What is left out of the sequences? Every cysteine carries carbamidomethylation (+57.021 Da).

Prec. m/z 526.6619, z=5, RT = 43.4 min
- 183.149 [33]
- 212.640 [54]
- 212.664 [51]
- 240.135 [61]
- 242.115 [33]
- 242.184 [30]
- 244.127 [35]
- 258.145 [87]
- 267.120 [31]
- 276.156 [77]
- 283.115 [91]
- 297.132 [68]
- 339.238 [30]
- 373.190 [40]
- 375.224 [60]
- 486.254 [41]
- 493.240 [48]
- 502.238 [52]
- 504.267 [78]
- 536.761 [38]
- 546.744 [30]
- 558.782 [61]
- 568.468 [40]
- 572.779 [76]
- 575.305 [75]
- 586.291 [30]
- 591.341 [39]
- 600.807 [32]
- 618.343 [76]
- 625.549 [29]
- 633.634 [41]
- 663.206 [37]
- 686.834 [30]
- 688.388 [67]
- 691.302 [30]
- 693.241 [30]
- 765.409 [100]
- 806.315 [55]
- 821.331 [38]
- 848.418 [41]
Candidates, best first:
#1 LKECCDK[Acetyl]PLLEKSHCIAEVEK with an M+1 precursor | medium
#2 LKECCDKPLLEK[Acetyl]SHCIAEVEK with an M+1 precursor | very low
The doubt is over which residue is modified.
Protein: Albumin (ALB, P02769) | Location: 298-318 | Protein's organism: Bos taurus | Measured neutral mass: 2628.273 Da (M+1 peak)
Peak annotations (first sequence):
y2-H2O: 258.145
y4: 504.267
y2: 276.156
y5: 575.305
y6: 688.388
y3: 375.224
b6: 806.315
y8(2+): 493.240
y4-H2O: 486.254
y7: 848.418
y9(2+): 536.761
y4-NH3(2+): 244.127
y10(2+): 600.807
b2: 242.184

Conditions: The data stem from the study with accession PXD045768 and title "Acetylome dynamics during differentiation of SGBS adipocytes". The sample originates from Homo sapiens. The sample was digested using trypsin. Which instrument? Q Exactive HF.